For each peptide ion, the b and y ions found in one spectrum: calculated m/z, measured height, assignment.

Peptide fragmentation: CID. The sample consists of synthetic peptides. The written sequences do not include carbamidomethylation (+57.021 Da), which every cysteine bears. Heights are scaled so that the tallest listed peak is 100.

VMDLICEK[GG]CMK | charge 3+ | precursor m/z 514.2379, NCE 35
231.116 -> I=5 [b2]
346.143 -> I=2 [b3]
438.184 -> I=2 [y3]
459.227 -> I=1 [b4]
485.201 -> I=8 [y6²⁺]
541.743 -> I=6 [y7²⁺]
572.311 -> I=2 [b5]
598.285 -> I=7 [y8²⁺]
655.799 -> I=100 [y9²⁺]
680.322 -> I=2 [y4]
721.319 -> I=19 [y10²⁺]
809.364 -> I=2 [y5]
969.395 -> I=3 [y6]

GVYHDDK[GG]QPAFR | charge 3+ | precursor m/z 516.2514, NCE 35
157.097 -> I=1 [b2]
175.119 -> I=1 [y1]
229.113 -> I=1 [b4²⁺]
245.642 -> I=10 [y4²⁺]
309.672 -> I=2 [y5²⁺]
322.187 -> I=3 [y2]
393.224 -> I=6 [y3]
430.741 -> I=13 [y6²⁺]
457.219 -> I=2 [b4]
465.209 -> I=18 [b7²⁺]
488.254 -> I=8 [y7²⁺]
490.277 -> I=100 [y4]
529.239 -> I=33 [b8²⁺]
545.767 -> I=2 [y8²⁺]
572.246 -> I=5 [b5]
577.765 -> I=3 [b9²⁺]
613.283 -> I=3 [b10²⁺]
614.297 -> I=6 [y9²⁺]
618.336 -> I=7 [y5]
687.273 -> I=16 [b6]
695.829 -> I=17 [y10²⁺]
929.411 -> I=2 [b7]
1057.470 -> I=4 [b8]

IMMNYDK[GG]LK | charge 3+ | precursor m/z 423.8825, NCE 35
147.113 -> I=7 [y1]
245.132 -> I=14 [b2]
251.671 -> I=3 [y3²⁺]
260.197 -> I=10 [y2]
309.184 -> I=13 [y4²⁺]
376.172 -> I=7 [b3]
390.716 -> I=7 [y5²⁺]
447.738 -> I=3 [y6²⁺]
490.215 -> I=12 [b4]
502.335 -> I=20 [y3]
505.725 -> I=14 [b7²⁺]
513.258 -> I=100 [y7²⁺]
562.267 -> I=4 [b8²⁺]
578.778 -> I=63 [y8²⁺]
617.362 -> I=30 [y4]
653.279 -> I=5 [b5]
768.305 -> I=1 [b6]
780.425 -> I=4 [y5]
894.468 -> I=3 [y6]